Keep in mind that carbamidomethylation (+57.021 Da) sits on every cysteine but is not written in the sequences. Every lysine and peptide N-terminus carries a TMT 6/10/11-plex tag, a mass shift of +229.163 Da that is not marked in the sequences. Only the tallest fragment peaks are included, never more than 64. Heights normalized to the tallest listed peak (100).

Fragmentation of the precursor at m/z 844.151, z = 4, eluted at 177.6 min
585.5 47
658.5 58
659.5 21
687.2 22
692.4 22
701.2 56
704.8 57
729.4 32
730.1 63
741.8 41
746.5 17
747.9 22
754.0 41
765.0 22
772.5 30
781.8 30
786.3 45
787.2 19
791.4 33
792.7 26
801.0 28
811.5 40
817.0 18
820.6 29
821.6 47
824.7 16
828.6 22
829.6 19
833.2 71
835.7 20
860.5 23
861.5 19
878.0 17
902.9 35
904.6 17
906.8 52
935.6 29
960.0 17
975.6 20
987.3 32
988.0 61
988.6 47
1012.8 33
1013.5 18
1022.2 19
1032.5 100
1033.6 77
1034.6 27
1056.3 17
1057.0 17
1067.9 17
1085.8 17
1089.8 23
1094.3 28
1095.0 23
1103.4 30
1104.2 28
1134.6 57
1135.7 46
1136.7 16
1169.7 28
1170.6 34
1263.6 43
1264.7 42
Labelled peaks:
658.5	y5
860.5	y7
975.6	y8
1032.5	y9
1169.7	y10
902.9	y16^2+
1056.3	y19^2+
692.4	b3
791.4	b4
904.6	b5
1134.6	b7
1263.6	b8
729.4	b10^2+
1103.4	b17^2+
1094.3	b17-H2O^2+
659.5	y5 iso1
1033.6	y9 iso1
1135.7	b7 iso1
1264.7	b8 iso1
Suggested sequence: FWEVIS(+27.99)DEHGIDPTGTYHGDSDLQLER
Confidence in the match: good
Next best: nothing close
Modified residues: formylation on S6
Calculated monoisotopic mass: 3372.5738 Da
Matched intensity: 34%
Neutral mass: 3372.575 Da

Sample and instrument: In terms of species, the sample is from Homo sapiens. The sample: run type: fraction series; strain: Jurkat; material: cells; health: T-cell acute lymphoblastic leukemia cell line; time: 4 hours; tmt channels: vehicle (DMSO) x3, ALV1 1 µM, ALV2 1 µM; fraction: 21. Proteolysis was carried out with trypsin. Recorded with CID fragmentation (instrument: Orbitrap Fusion Lumos). Expect fragment mass errors of up to 0.5 m/z.